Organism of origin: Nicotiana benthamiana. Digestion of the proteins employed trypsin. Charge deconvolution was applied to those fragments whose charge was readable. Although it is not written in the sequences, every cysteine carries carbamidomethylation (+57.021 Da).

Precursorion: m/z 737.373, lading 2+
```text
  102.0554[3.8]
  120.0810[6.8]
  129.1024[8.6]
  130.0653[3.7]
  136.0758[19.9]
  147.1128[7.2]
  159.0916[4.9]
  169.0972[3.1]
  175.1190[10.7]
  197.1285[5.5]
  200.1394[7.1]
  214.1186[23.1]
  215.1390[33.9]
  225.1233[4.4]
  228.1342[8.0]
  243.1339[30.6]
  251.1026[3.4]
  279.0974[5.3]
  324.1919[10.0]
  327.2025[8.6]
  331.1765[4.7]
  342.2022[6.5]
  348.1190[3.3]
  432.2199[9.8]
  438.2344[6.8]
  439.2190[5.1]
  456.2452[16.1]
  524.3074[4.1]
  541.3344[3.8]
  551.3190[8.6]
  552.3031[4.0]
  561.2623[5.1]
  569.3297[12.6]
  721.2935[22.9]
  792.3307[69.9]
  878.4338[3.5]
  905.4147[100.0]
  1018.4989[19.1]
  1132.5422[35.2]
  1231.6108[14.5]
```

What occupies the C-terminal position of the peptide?
That is arginine (R).

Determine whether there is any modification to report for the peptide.
No, nothing to report.

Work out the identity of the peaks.
y1+ +R	175.1190
y4+ +GAE	432.2199
y5+ +E	561.2623
y6+ +C	721.2935
y7+ +A	792.3307
y8+ +I	905.4147
y9+ +I	1018.4989
y10+ +N	1132.5422
y11+ +V	1231.6108
b2+ +EI	243.1339
b3+ +V	342.2022
b4+ +N	456.2452
b5+ +I	569.3297
b2-H2O+	225.1233
b3-H2O+	324.1919
b4-H2O+	438.2344
b4-NH3+	439.2190
b5-H2O+	551.3190
b5-NH3+	552.3031
a1+	102.0554
a2+	215.1390
a5+	541.3344
int. NI-CO	200.1394
int. VN	214.1186
int. NI	228.1342
int. IVN	327.2025

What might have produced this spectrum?
EIVNIIACEGAER
Probability correct: 99%

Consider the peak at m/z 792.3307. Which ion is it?
m/z 792.3307, ion y7+, the last 7 residues (ACEGAER), charge 1+.

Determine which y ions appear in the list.
y1, y4, y5, y6, y7, y8, y9, y10 and y11.

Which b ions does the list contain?
b2, b3, b4 and b5.